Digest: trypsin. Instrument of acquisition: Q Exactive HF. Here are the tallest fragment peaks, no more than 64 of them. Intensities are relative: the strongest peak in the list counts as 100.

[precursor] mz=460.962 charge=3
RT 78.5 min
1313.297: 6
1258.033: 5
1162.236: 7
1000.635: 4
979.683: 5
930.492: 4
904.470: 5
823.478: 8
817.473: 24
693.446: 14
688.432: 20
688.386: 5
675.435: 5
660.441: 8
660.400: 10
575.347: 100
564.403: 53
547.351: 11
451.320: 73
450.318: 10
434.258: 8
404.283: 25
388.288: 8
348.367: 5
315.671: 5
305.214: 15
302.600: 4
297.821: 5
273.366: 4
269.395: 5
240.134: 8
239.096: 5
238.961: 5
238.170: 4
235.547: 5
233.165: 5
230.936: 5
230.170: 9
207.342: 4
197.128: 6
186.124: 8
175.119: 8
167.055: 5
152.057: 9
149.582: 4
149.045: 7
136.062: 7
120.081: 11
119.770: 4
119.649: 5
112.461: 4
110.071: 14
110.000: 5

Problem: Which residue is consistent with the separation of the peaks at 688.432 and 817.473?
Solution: The gap comes to 129.041. The residue that fits is glutamate (E), residue mass 129.043.

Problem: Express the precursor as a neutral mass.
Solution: 1379.864 Da, where the mass equals 3 times (m/z − 1.00728).

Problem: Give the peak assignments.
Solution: 451.320 = y1 +K[TMTpro], 564.403 = y2 +I, 693.446 = y3 +E, 404.283 = b1 +[TMTpro]-V, 575.347 = b3 +GN, 688.432 = b4 +I, 817.473 = b5 +E, 675.435 = y3-H2O, 547.351 = a3, 305.214 = whole tag

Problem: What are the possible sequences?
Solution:
#1 [TMTpro]-VGNIEIK[TMTpro] - 95%

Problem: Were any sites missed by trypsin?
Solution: No missed sites.

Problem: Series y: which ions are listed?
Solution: y1, y2 and y3.